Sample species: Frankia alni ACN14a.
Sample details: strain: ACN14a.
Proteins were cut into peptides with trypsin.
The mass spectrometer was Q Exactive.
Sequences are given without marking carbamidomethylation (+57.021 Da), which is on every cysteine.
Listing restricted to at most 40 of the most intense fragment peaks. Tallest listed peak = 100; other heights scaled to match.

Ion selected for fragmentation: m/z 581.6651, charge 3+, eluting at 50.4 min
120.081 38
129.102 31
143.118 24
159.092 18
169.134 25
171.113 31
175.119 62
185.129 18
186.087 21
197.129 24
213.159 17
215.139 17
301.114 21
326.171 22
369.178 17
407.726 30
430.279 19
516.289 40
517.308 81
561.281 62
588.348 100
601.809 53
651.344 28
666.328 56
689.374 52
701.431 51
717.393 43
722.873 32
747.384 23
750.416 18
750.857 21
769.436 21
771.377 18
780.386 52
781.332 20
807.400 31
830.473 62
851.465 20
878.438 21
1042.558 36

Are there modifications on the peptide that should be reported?
No, there is none to report.

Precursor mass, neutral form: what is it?
Multiplying (m/z − 1.00728) by 3 gives a neutral mass of 1741.973 Da.

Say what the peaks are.
- 175.12: y1
- 430.28: y4
- 517.31: y5
- 701.43: y7
- 830.47: y8
- 588.35: b6
- 717.39: b7
- 407.73: b8²⁺
- 1042.56: b10
- 326.17: internal VEP
- 120.08: Imm-F

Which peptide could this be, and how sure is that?
VFKGGVEPVEIASALAR - firm

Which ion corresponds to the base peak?
Assignment for m/z 588.348: b6, i.e. the first 6 residues (VFKGGV), charge 1+.

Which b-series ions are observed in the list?
b6, b7, b8 and b10.

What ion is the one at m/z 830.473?
m/z: 830.473 | Ion: y8 | Description: the last 8 residues (EIASALAR), charge 1+